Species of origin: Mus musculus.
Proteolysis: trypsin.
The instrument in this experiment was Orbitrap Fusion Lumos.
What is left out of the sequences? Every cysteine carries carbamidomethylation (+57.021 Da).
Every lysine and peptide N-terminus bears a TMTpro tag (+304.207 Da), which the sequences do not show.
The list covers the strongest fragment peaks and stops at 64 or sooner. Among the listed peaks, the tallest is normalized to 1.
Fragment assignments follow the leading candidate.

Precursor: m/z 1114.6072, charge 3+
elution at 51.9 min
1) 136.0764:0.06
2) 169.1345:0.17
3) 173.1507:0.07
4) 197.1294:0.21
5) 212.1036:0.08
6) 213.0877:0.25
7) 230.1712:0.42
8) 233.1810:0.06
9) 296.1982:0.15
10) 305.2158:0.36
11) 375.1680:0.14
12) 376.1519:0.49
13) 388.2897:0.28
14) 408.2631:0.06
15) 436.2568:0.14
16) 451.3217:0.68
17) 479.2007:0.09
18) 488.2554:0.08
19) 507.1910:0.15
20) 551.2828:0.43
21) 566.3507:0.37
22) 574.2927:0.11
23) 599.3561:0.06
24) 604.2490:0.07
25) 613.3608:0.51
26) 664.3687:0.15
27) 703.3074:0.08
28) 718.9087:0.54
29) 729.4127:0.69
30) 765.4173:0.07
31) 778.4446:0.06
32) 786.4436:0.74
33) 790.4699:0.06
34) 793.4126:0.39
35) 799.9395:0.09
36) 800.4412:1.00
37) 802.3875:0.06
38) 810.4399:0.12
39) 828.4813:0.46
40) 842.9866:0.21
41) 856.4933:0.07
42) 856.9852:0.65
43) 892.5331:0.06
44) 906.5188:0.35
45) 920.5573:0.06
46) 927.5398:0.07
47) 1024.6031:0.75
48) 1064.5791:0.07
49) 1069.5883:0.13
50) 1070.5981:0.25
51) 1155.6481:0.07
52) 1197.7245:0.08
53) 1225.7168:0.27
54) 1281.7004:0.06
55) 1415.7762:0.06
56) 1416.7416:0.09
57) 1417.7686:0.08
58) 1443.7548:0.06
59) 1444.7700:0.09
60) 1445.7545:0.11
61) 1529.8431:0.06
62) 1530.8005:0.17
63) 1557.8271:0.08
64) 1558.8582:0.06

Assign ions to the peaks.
{"451.3217": "y1", "566.3507": "y2", "729.4127": "y3", "828.4813": "y4", "1024.6031": "y6", "1155.6481": "y7", "1530.8005": "y10", "436.2568": "b1", "551.2828": "b2", "664.3687": "b3", "793.4126": "b4", "1225.7168": "b5", "613.3608": "b5++", "718.9087": "b7++", "800.4412": "b8++", "856.9852": "b9++", "906.5188": "b10++", "1444.7700": "y19-H2O++", "408.2631": "a1", "765.4173": "a4", "1197.7245": "a5", "169.1345": "int. VP-CO", "197.1294": "int. VP", "212.1036": "int. PN", "213.0877": "int. PD", "296.1982": "int. PVV", "375.1680": "int. PNY", "376.1519": "int. PDY", "488.2554": "int. PNYI", "507.1910": "int. PDYM", "574.2927": "int. PVVYD", "604.2490": "int. PDYMP", "790.4699": "int. DLEK", "136.0764": "immonium Y", "305.2158": "whole tag"}

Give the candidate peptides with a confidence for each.
MDLEKPNYIVPDYMPVVYDK (99%)

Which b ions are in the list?
b1, b2, b3, b4, b5, b7, b8, b9 and b10.

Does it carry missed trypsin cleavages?
No, none.

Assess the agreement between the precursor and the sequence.
Compared with the calculated m/z (1114.6042), the error amounts to +2.7 ppm.